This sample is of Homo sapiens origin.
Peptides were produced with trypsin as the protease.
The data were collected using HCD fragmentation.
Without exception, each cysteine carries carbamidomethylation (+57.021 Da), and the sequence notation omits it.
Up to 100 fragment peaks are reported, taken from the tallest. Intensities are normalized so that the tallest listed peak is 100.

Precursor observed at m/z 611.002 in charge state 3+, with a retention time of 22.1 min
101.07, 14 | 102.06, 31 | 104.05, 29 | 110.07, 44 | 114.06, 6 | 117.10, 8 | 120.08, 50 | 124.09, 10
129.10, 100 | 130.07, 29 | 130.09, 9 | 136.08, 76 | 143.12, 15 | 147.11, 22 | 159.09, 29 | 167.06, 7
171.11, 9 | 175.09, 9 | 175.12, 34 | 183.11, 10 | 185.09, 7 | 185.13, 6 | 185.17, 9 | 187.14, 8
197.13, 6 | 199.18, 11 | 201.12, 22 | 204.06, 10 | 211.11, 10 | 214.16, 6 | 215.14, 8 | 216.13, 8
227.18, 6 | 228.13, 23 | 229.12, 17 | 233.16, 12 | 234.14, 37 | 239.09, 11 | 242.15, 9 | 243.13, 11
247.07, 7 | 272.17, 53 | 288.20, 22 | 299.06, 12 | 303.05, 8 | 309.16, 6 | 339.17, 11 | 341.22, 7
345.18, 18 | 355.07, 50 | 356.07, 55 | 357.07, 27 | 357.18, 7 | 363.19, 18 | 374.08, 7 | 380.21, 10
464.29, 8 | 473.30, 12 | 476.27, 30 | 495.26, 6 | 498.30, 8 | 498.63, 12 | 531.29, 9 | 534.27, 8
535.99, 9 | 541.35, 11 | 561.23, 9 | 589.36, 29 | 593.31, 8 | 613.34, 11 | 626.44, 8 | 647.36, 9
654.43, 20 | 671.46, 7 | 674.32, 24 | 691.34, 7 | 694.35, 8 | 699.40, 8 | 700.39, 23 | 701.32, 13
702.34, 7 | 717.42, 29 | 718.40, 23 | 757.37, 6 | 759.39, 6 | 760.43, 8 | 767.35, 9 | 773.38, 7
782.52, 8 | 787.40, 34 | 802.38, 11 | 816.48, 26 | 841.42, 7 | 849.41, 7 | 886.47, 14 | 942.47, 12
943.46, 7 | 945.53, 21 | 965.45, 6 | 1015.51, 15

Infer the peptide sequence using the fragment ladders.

Precursor record: m/z 611.002 | charge 3+ | neutral mass 1829.984 Da.

Take water plus a proton (19.018) as the start and read the y series from the C-terminus:
y1 147.11: +128.09 = K
y2 234.14: +87.03 = S
y3 363.19: +129.05 = E
y4 476.27: +113.08 = L/I
y5 589.36: +113.09 = L/I
y6 717.42: +128.06 = Q
y7 816.48: +99.06 = V
y8 945.53: +129.05 = E
The whole peptide (MH+) lies 885.46 above the last y ion, matching a gap (residues unknown)

We read the b series from the N-terminus, starting from a proton (1.007):
b2 247.07: +246.06 = maybe D + M; order not shown
b? 561.23: +314.16 = maybe K + W; order not shown
b? 674.32: +113.09 = L/I
b? 787.40: +113.08 = L/I
b? 886.47: +99.07 = V
b? 1015.51: +129.04 = E

Sequence with mass gaps: [246.06 Da][314.16 Da]LLVEVQLLESK. L is written for L/I.

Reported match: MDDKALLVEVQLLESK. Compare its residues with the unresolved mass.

The gap of 246.06 is MD, calculated 246.067.
The gap of 314.16 is DKA, calculated 314.159.
Whole peptide: calculated 1829.981 Da, measured 1829.984.

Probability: 99%
What each peak is: 129.10 = y1-H2O, 234.14 = y2, 787.40 = b7, 102.06 = imm E, 476.27 = y4, 104.05 = imm M, 717.42 = y6, 589.36 = y5, 816.48 = y7, 674.32 = b6, 700.39 = y6-NH3, 147.11 = y1, 945.53 = y8, 345.18 = y3-H2O, 363.19 = y3, 1015.51 = b9, 886.47 = b8, 101.07 = imm Q, 561.23 = b5, 130.09 = y1-NH3, 699.40 = y6-H2O, 216.13 = y2-H2O, 341.22 = internal VQL, 247.07 = b2, 357.18 = internal EVQ